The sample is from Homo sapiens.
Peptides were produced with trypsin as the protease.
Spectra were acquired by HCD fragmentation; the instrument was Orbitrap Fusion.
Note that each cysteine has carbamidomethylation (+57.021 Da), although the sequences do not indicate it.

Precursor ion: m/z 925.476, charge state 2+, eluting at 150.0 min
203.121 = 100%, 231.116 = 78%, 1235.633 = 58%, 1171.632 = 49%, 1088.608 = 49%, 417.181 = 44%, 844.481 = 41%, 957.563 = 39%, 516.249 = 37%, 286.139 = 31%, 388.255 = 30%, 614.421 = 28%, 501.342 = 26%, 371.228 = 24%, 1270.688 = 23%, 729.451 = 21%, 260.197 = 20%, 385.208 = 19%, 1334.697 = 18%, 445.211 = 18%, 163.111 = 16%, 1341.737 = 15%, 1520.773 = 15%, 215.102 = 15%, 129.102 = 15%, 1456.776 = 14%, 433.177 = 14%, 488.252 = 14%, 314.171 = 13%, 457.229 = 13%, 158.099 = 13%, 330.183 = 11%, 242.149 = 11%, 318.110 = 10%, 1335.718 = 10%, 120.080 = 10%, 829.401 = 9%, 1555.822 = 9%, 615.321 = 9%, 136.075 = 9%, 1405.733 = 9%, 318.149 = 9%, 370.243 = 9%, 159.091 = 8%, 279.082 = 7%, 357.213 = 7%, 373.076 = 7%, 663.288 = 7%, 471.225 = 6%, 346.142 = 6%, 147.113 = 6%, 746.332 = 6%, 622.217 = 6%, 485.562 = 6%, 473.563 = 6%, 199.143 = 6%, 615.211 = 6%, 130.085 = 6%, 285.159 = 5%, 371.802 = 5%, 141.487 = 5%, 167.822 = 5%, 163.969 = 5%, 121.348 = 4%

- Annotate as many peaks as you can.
  - y1 +K, 147.113
- y2 +L, 260.197
- y3 +Q, 388.255
- y4 +L, 501.342
- y5 +L, 614.421
- y6 +D, 729.451
- y7 +D, 844.481
- y8 +L, 957.563
- y9 +M, 1088.608
- y10 +M(+15.99), 1235.633
- y11 +V, 1334.697
- y12 +A, 1405.733
- y13 +D, 1520.773
- b2 +MV, 231.116
- b3 +V, 330.183
- b4 +D, 445.211
- b5 +A, 516.249
- b6 +V, 615.321
- y1-H2O, 129.102
- y1-NH3, 130.085
- y3-H2O, 370.243
- y3-NH3, 371.228
- y10-CH4SO, 1171.632
- y12-CH4SO, 1341.737
- y13-CH4SO, 1456.776
- a2, 203.121
- a5, 488.252
- int VV, 199.143
- int VD, 215.102
- int LQ, 242.149
- int M(+15.99)M, 279.082
- int VDA, 286.139
- int VVD, 314.171
- int AVM(+15.99), 318.149
- int VVDA, 385.208
- int DAVM(+15.99), 433.177
- int LDDL, 457.229

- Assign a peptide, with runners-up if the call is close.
  * MVVDAVM(+15.99)MLDDLLQLK (strong)

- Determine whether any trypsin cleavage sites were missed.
  There are none.

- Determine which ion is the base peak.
  At m/z 203.121 the ion is a2, which denotes the first 2 residues (MV), charge 1+, minus CO.

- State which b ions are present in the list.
  b2, b3, b4, b5 and b6.

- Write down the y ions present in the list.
  y1, y2, y3, y4, y5, y6, y7, y8, y9, y10, y11, y12 and y13.